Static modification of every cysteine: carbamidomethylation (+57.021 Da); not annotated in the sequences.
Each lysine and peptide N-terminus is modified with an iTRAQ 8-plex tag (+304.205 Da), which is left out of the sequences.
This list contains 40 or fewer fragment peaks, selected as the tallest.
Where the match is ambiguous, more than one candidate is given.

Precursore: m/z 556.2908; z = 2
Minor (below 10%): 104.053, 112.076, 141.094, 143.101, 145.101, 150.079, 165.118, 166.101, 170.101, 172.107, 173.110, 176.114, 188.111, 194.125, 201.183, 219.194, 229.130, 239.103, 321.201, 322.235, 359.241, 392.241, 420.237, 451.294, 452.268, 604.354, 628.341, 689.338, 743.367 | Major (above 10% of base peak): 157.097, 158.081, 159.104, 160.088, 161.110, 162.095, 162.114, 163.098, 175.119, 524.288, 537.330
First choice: DM(ox)ADIAR, fairly high
Monoisotopic mass: 1110.5646 Da
Mass error: +2.2 ppm
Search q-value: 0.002
From protein: CobW C-terminal domain-containing protein (PTTT1_LOCUS36248, A0A8J9X794)
Taxon: Phaeodactylum tricornutum
Measured neutral mass: 1110.567 Da
Marked peaks: 175.119 y1 +R; 359.241 y3 +IA; 420.237 b1 +D; 229.130 y2-17; 628.341 y6-64; 689.338 b4-64; 392.241 a1; 524.288 prec-64^2; 104.053 imm M

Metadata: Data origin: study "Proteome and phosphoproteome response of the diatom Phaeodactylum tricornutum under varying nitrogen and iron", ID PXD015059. Species sampled: Phaeodactylum tricornutum. The sample: material: cells. The proteins had been digested by trypsin. Mass spectrometer used: LTQ Orbitrap Velos.